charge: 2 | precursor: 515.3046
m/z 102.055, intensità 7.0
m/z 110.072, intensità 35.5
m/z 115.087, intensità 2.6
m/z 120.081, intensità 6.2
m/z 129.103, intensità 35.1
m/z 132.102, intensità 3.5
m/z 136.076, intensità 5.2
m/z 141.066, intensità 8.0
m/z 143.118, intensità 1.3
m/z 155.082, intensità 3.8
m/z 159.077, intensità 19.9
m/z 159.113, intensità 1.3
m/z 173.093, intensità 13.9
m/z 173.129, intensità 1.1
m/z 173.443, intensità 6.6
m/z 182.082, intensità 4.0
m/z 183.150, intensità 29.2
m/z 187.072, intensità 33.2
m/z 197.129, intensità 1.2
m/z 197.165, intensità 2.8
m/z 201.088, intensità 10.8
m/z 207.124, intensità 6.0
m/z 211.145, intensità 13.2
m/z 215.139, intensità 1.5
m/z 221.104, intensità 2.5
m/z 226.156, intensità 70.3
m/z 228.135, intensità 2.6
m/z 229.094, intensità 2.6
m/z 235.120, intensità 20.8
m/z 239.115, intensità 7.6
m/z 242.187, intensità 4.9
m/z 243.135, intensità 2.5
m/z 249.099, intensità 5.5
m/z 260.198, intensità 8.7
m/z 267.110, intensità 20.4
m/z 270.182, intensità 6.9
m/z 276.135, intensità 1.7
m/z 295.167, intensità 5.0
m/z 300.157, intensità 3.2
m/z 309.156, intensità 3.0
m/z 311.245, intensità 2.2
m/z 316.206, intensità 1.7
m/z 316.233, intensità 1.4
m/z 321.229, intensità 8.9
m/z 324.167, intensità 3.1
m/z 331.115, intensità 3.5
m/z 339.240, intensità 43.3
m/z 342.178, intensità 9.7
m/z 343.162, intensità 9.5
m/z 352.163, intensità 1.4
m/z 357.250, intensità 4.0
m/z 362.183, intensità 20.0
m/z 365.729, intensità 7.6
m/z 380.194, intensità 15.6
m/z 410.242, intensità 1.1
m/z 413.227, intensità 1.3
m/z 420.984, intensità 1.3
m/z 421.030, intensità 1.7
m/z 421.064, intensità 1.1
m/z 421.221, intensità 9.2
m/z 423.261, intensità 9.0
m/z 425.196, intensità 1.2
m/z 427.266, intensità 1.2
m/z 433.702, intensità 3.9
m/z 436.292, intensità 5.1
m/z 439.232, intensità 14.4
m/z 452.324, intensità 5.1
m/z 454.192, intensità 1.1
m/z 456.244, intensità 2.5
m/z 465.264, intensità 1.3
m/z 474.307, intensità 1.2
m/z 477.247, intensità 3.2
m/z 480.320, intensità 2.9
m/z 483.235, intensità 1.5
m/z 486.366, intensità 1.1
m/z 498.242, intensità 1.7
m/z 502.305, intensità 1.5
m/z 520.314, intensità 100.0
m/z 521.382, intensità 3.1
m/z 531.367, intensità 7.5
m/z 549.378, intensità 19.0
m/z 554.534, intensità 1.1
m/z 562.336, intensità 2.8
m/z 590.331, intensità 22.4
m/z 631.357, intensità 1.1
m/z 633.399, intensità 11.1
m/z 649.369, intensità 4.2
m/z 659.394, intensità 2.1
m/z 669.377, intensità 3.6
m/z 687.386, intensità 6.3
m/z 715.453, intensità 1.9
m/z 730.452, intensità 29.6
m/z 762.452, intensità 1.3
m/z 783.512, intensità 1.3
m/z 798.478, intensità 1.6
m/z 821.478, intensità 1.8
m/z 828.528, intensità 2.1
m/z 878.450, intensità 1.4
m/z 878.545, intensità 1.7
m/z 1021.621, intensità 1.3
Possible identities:
* GEIPLPKLY [99%]
Molecular formula: C50H80N10O13; Calculated mass: 1028.5906 Da; Precursor error: +3.9 ppm; Matched intensity: 36%; Backbone bonds with an ion: 7 of 8; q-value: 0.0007; Source protein: Protein GPR107 (GPR107, Q5VW38); Position in protein: 258-266; Observed mass: 1028.595 Da
Peak labels:
* 102.055 = immonium E
* 136.076 = immonium Y
* 159.077 = a_2
* 182.082 = y_1
* 187.072 = b_2
* 295.167 = y_2
* 300.157 = b_3
* 339.240 = LPK internal
* 365.729 = y_6++
* 423.261 = y_3
* 436.292 = PLPK internal
* 452.324 = LPKL internal
* 502.305 = y_4-H2O
* 520.314 = y_4
* 549.378 = PLPKL internal
* 633.399 = y_5
* 730.452 = y_6

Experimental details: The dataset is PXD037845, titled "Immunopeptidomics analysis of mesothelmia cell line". In terms of species, the sample is from Homo sapiens. No protease was added before measurement. MS/MS acquired on Orbitrap Fusion.